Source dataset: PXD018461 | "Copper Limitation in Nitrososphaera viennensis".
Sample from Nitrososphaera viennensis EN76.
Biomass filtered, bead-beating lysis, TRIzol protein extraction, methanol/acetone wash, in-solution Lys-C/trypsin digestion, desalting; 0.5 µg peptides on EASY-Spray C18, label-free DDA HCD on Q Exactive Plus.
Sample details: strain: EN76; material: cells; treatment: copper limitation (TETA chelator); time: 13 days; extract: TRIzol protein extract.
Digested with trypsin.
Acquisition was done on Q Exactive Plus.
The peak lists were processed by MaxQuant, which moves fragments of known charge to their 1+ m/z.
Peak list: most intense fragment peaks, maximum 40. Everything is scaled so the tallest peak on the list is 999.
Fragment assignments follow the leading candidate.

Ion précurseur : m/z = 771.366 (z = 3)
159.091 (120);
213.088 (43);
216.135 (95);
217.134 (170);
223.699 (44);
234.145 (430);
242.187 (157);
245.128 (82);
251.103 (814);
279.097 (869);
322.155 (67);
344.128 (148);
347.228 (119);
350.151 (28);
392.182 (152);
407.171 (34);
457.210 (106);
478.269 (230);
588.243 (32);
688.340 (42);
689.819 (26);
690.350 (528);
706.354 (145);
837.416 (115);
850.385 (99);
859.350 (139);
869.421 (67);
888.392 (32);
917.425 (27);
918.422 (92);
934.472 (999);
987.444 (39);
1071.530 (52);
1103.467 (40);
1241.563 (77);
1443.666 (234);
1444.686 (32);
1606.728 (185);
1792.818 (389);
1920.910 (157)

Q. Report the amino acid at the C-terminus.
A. Lysine, i.e. K.

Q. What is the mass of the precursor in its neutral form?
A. It comes to 2311.076 Da, via (m/z − 1.00728) × 3.

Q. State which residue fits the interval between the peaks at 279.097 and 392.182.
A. The gap comes to 113.085. The residue that fits is leucine or isoleucine (L/I), residue mass 113.084.

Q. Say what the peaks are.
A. 159.091 [imm. W]; 213.088 [int PD]; 216.135 [y2-18]; 217.134 [int PF-28]; 234.145 [y2]; 242.187 [int IK]; 245.128 [int PF]; 251.103 [a2]; 279.097 [b2]; 322.155 [int WY-28]; 344.128 [int PDM]; 347.228 [y3]; 350.151 [int WY]; 392.182 [b3]; 407.171 [int WYG]; 457.210 [int PFPD]; 478.269 [y4]; 688.340 [b5-18]; 689.819 [b10^2]; 690.350 [y6]; 706.354 [b5]; 837.416 [y7]; 869.421 [b6]; 888.392 [y14-17^2]; 934.472 [y8]; 1071.530 [y9]; 1241.563 [b9]; 1443.666 [y12]; 1606.728 [y13]; 1792.818 [y14]; 1920.910 [y15]

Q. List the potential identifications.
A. DYIKWYGWEHPFPDMLSK (secure)

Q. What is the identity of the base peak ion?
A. m/z 934.472 = y8; the last 8 residues (PFPDMLSK), charge 1+.